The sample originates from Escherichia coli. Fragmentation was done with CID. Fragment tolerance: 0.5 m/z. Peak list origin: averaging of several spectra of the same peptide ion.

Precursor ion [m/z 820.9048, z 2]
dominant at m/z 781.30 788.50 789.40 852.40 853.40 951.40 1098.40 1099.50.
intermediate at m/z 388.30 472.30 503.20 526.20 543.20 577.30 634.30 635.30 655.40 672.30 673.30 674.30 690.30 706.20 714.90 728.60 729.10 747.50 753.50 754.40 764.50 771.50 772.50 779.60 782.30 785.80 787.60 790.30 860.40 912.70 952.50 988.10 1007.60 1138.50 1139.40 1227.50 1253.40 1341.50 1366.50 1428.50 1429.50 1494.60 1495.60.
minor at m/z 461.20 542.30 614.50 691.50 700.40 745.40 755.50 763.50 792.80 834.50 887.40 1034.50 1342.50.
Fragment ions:
852.40	y7
1098.40	y9
951.40	y8
781.30	y6
853.40	y7 iso1
1099.50	y9 iso1
789.40	b7
634.30	y5
952.50	y8 iso1
714.90	y12++
1428.50	y12
503.20	y4
673.30	b6-NH3
690.30	b6
782.30	y6 iso1
1429.50	y12 iso1
1227.50	y10
526.20	b5-NH3
790.30	b7 iso1
1495.60	b13 iso1
1494.60	b13
1253.40	b11
764.50	y13++
543.20	b5
1341.50	y11
1138.50	b10
635.30	y5 iso1
674.30	b6-NH3 iso1
672.30	b6-H2O
1139.40	b10 iso1
860.40	b8
388.30	y3
1366.50	b12
1342.50	y11 iso1
Top candidate: LVSNEFVAM(ox)MDLQK
Match probability: 0.98
Chemical formula: C71H117N17O23S2
Protein: Nucleoside permease NupC (nupC, P0AFF2)
Residues: 317-330
Residues the ladder does not order: none